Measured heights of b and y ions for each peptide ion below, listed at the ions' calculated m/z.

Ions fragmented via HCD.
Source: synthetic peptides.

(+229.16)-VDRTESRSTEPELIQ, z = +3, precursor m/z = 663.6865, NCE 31
147.076, int 100 (y1)
260.160, int 31 (y2)
300.687, int 5 (b3 2+)
415.732, int 8 (b5 2+)
444.266, int 7 (b2)
537.299, int 4 (b7 2+)
599.340, int 4 (y5)
631.339, int 1 (b9 2+)
695.860, int 14 (b10 2+)
773.397, int 2 (y13 2+)
808.908, int 45 (b12 2+)
830.457, int 1 (b5)
865.450, int 51 (b13 2+)
916.462, int 2 (y8)
921.992, int 26 (b14 2+)

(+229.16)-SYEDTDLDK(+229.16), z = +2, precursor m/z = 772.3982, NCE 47
317.202, int 92 (b1)
376.276, int 100 (y1)
480.266, int 23 (b2)
491.303, int 18 (y2)
604.387, int 19 (y3)
609.308, int 19 (b3)
719.414, int 4 (y4)
724.335, int 45 (b4)
820.461, int 6 (y5)
825.383, int 3 (b5)
935.488, int 2 (y6)
940.410, int 27 (b6)
1168.521, int 3 (b8)

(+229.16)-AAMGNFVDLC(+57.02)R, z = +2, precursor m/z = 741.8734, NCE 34
175.119, int 36 (y1)
301.207, int 36 (b1)
335.150, int 7 (y2)
372.244, int 33 (b2)
448.234, int 100 (y3)
503.285, int 21 (b3)
560.306, int 9 (b4)
563.261, int 8 (y4)
674.349, int 34 (b5)
809.397, int 5 (y6)
821.418, int 21 (b6)
920.486, int 11 (b7)
923.440, int 4 (y7)
980.462, int 16 (y8)
1035.513, int 60 (b8)
1111.502, int 13 (y9)
1148.597, int 6 (b9)
1182.539, int 17 (y10)
1308.628, int 4 (b10)

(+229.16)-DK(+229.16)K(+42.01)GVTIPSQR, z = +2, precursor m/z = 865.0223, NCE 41
175.119, int 100 (y1)
303.178, int 16 (y2)
345.197, int 40 (b1)
390.210, int 10 (y3)
487.262, int 81 (y4)
514.829, int 46 (b5 2+)
565.353, int 53 (b6 2+)
600.346, int 25 (y5)
692.927, int 17 (y10 2+)
701.394, int 16 (y6)
702.455, int 20 (b2)
800.462, int 9 (y7)
857.484, int 19 (y8)
872.561, int 29 (b3)
929.582, int 31 (b4)
1027.589, int 15 (y9)
1129.698, int 15 (b6)
1384.847, int 15 (y10)

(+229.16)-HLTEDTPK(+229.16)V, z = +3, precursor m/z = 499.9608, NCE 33
118.086, int 3 (y1)
286.702, int 31 (y3 2+)
291.184, int 21 (b3 2+)
355.705, int 9 (b4 2+)
367.229, int 32 (b1)
413.219, int 51 (b5 2+)
463.743, int 8 (b6 2+)
475.344, int 27 (y2)
480.313, int 25 (b2)
572.397, int 100 (y3)
581.361, int 15 (b3)
673.445, int 10 (y4)
710.403, int 13 (b4)
788.472, int 7 (y5)
825.430, int 24 (b5)
917.514, int 6 (y6)
926.478, int 7 (b6)

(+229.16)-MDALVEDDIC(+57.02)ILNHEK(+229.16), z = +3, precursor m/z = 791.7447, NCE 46
321.692, int 8 (y3 2+)
361.211, int 14 (b1)
376.276, int 66 (y1)
476.238, int 74 (b2)
505.318, int 50 (y2)
547.275, int 77 (b3)
642.377, int 19 (y3)
660.359, int 100 (b4)
756.420, int 10 (y4)
759.427, int 39 (b5)
869.504, int 6 (y5)
888.470, int 10 (b6)
982.588, int 1 (y6)
1003.497, int 10 (b7)
1118.524, int 35 (b8)
1231.608, int 3 (b9)

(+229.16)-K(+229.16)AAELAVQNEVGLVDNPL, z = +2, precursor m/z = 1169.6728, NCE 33
229.155, int 57 (y2)
343.198, int 8 (y3)
458.225, int 1 (y4)
587.428, int 10 (b1)
658.465, int 6 (b2)
692.422, int 26 (b9 2+)
727.398, int 1 (y7)
729.502, int 6 (b3)
756.943, int 100 (b10 2+)
806.477, int 43 (b11 2+)
826.467, int 16 (y8)
834.988, int 88 (b12 2+)
858.545, int 13 (b4)
891.530, int 25 (b13 2+)
941.064, int 7 (b14 2+)
971.629, int 13 (b5)
998.578, int 12 (b15 2+)
1042.666, int 23 (b6)
1055.599, int 7 (b16 2+)
1141.734, int 24 (b7)
1269.793, int 11 (b8)
1383.836, int 4 (b9)
1512.879, int 8 (b10)
1611.947, int 5 (b11)
1668.969, int 2 (b12)
1782.053, int 1 (b13)

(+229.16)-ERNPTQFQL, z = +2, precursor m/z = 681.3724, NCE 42
132.102, int 12 (y1)
260.160, int 10 (y2)
359.213, int 22 (b1)
363.708, int 6 (b4 2+)
407.229, int 4 (y3)
414.232, int 33 (b5 2+)
478.262, int 100 (b6 2+)
515.314, int 27 (b2)
551.796, int 28 (b7 2+)
615.825, int 16 (b8 2+)
629.357, int 20 (b3)
733.388, int 3 (y6)
827.457, int 22 (b5)
847.431, int 3 (y7)
955.516, int 30 (b6)
1003.532, int 6 (y8)
1102.584, int 9 (b7)

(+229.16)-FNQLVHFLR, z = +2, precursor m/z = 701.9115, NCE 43
175.119, int 100 (y1)
288.203, int 16 (y2)
377.239, int 31 (b1)
435.271, int 16 (y3)
484.779, int 22 (b6 2+)
491.282, int 25 (b2)
558.314, int 3 (b7 2+)
572.330, int 21 (y4)
619.340, int 90 (b3)
671.399, int 12 (y5)
732.424, int 84 (b4)
784.483, int 8 (y6)
831.493, int 73 (b5)
912.541, int 7 (y7)
968.552, int 8 (b6)
1026.584, int 12 (y8)

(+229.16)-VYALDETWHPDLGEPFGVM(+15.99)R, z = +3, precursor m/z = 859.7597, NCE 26
175.119, int 9 (y1)
329.239, int 6 (b1)
563.339, int 3 (b3)
617.300, int 21 (y11 2+)
672.843, int 100 (b9 2+)
676.423, int 3 (b4)
685.830, int 27 (y12 2+)
721.369, int 3 (b10 2+)
722.365, int 21 (y6)
778.883, int 30 (b11 2+)
791.450, int 21 (b5)
829.393, int 12 (y14 2+)
835.425, int 18 (b12 2+)
851.408, int 6 (y7)
863.936, int 9 (b13 2+)
893.914, int 12 (y15 2+)
908.429, int 12 (y8)
920.493, int 12 (b6)
928.457, int 33 (b14 2+)
1021.540, int 48 (b7)
1050.517, int 6 (b16 2+)
1125.020, int 6 (y19 2+)
1136.541, int 6 (y10)
1207.620, int 42 (b8)
1233.593, int 97 (y11)
1344.679, int 9 (b9)
1370.652, int 6 (y12)

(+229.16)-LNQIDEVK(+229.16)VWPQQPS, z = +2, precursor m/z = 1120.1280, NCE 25
203.103, int 2 (y2)
331.161, int 3 (y3)
343.254, int 4 (b1)
457.297, int 2 (b2)
556.273, int 40 (y5)
585.356, int 3 (b3)
698.440, int 4 (b4)
699.922, int 2 (b8 2+)
742.352, int 16 (y6)
749.456, int 7 (b9 2+)
813.467, int 13 (b5)
841.420, int 2 (y7)
842.495, int 41 (b10 2+)
891.022, int 3 (b11 2+)
942.509, int 3 (b6)
955.051, int 14 (b12 2+)
1019.080, int 100 (b13 2+)
1041.578, int 6 (b7)
1067.607, int 2 (b14 2+)
1198.678, int 3 (y8)
1297.747, int 1 (y9)
1398.836, int 3 (b8)
1426.789, int 3 (y10)
1497.904, int 6 (b9)
1683.983, int 7 (b10)